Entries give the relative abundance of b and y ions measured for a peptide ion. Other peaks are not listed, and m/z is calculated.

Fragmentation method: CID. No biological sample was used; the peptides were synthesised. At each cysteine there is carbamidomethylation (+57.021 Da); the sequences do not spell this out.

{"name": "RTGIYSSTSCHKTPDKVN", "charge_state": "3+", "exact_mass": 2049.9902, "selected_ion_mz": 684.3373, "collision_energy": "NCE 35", "mass_to_charge": [673.352,740.354,910.441,846.394,625.783,572.304,678.357,689.830,1113.499,801.446,959.976,938.505,360.224,866.437,591.325,953.469,469.756,593.288,1250.558,765.389,947.952,428.262,475.251,549.772,788.880,557.253,296.166,401.227,1185.568,812.375,232.129,315.178,339.682,477.238], "intensity": [999,427,401,386,340,292,255,170,155,126,117,72,71,63,61,59,56,51,46,46,31,28,25,24,20,17,10,8,8,8,7,6,6,5], "annotation": ["y6","b13++","b16++","b15++","b11++","y5","b6","b12++","b10","y7","b17++","y8","y3","b8","b5","b9","y8++","y10++","b11","b7","y17++","b4","y4","y9++","b14++","b10++","b5++","y7++","y10","y14++","y2","b3","b6++","b9++"]}

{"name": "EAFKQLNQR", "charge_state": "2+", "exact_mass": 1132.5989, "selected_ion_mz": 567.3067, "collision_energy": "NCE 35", "mass_to_charge": [658.363,467.267,530.305,502.785,393.733,417.220,786.458,303.178,604.309,933.526,201.087,717.393,348.155,476.250,175.119,959.495,831.436,329.685,1004.564,416.222,359.200,480.251], "intensity": [999,629,548,324,287,257,215,93,64,56,49,48,48,40,32,23,20,5,2,2,2,1], "annotation": ["y5","y7++","y4","y8++","y6++","y3","y6","y2","b5","y7","b2","b6","b3","b4","y1","b8","b7","y5++","y8","b7++","b6++","b8++"]}

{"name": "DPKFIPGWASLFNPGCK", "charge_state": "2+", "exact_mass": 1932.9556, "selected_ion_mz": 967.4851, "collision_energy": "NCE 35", "mass_to_charge": [1333.636,861.445,601.334,1446.720,488.250,461.218,1359.710,993.482,1593.788,575.261,922.445,941.488,698.387,1473.753,894.432,722.329,1012.525,1179.562,1236.583,341.182,680.358,667.322,835.413,755.409,471.248,1212.641,814.417,797.398,785.906,737.380,1099.557,1787.857,606.824,1570.805,307.143,550.282,497.245,590.284,364.165,618.795,1721.883], "intensity": [999,401,397,135,119,115,81,80,74,72,69,63,48,46,44,41,39,38,32,32,25,25,20,17,15,14,12,10,9,7,7,7,6,6,6,5,5,4,3,3,1], "annotation": ["y12","y15++","b5","y13","b4","y4","b12","y9","y14","y5","y8","b8","b6","b13","b16++","y6","b9","y10","y11","b3","b12++","y12++","y7","b7","b8++","b11","b15++","y14++","b14++","b13++","b10","b16","b11++","b14","y2","b10++","y9++","y10++","y3","y11++","y15"]}

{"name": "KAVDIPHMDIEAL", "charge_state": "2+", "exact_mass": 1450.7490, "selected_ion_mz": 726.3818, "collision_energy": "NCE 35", "mass_to_charge": [660.834,925.445,527.319,625.316,504.253,1038.529,1120.582,892.471,414.235,560.795,761.430,1007.498,1323.661,1153.556,828.392,1252.624,1249.625,560.293,299.208,691.333,624.372,332.182,445.266,446.739,381.219,463.226,1320.662,577.282,519.768,203.139], "intensity": [999,609,415,390,127,114,100,93,89,87,76,75,56,45,40,38,29,28,26,26,26,12,11,10,9,6,5,3,2,1], "annotation": ["b12++","y8","b5","b11++","b9++","y9","b10","b8","b4","b10++","b7","b9","y12","y10","y7","y11","b11","y5","b3","y6","b6","y3","y4","b8++","b7++","y8++","b12","y10++","y9++","y2"]}

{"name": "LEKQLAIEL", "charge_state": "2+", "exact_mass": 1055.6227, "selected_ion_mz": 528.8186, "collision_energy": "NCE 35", "mass_to_charge": [463.271,796.493,243.134,683.409,814.503,612.372,261.145,374.229,445.266,925.535,371.229,342.208,398.750,686.408,499.287,558.350,472.277,943.546], "intensity": [999,854,694,269,260,219,205,142,141,112,70,52,50,40,38,29,25,20], "annotation": ["b8++","b7","b2","b6","y7","b5","y2","y3","y4","b8","b3","b6++","b7++","y6","b4","y5","y8++","y8"]}

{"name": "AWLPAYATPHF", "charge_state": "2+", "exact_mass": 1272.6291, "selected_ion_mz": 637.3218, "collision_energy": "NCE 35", "mass_to_charge": [903.436,258.124,371.208,508.764,452.222,501.246,773.398,1016.520,554.782,572.283,735.346,303.145,702.361,874.446,400.198,539.298,806.383,468.261,1108.557,368.177,971.499,1202.599], "intensity": [999,404,285,258,184,168,164,116,82,60,56,54,53,51,50,32,16,10,10,3,1,1], "annotation": ["y8","b2","b3","y9++","y8++","y4","b7","y9","b10++","y5","y6","y2","b6","b8","y3","b5","y7","b4","b10","y6++","b9","y10"]}

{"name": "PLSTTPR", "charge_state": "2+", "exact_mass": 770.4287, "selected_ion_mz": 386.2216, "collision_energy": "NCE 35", "mass_to_charge": [561.299,211.144,474.267,175.119,298.176,674.383,272.172,500.271,337.695,597.324,373.219,281.153,399.224,237.637], "intensity": [999,390,321,317,314,244,156,86,86,80,67,54,37,20], "annotation": ["y5","b2","y4","y1","b3","y6","y2","b5","y6++","b6","y3","y5++","b4","y4++"]}

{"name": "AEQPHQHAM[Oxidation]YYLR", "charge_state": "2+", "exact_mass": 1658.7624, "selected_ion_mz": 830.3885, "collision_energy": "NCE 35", "mass_to_charge": [666.319,969.461,691.316,617.793,1097.520,1331.631,761.365,730.349,563.257,899.412,614.330,1234.579,1485.658,451.266,1209.511,743.333,686.791,329.146,1046.447,1372.574,549.263,288.203,605.259,346.162,426.198,832.402,485.234], "intensity": [999,364,239,196,186,163,136,132,123,90,81,77,64,52,51,44,41,39,26,23,23,19,19,13,11,7,3], "annotation": ["y10++","y7","b6","y9++","y8","y10","y5","y11++","b5","b8","y4","y9","b12","y3","b10","b12++","b11++","b3","b9","b11","y8++","y2","b10++","b6++","b4","y6","y7++"]}

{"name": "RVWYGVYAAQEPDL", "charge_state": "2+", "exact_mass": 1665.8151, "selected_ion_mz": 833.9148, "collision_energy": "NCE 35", "mass_to_charge": [1323.648,344.182,761.409,1194.605,1066.547,906.420,995.510,924.473,743.357,672.320,473.224,768.367,601.283,662.328,662.341,605.319,442.256,1225.573,1062.510,710.854,1411.653,247.129,498.259,533.777,1005.489,256.177,597.806,462.740,1420.701,1535.728], "intensity": [999,577,547,440,366,352,344,292,167,155,144,134,123,114,114,93,69,67,59,41,35,28,21,19,16,10,10,4,1,1], "annotation": ["b11","y3","b6","b10","b9","y8","b8","b7","y7","y6","y4","b13++","y5","b11++","b5","b4","b3","y11","y10","b12++","y12","y2","b8++","b9++","y9","b2","b10++","b7++","b12","b13"]}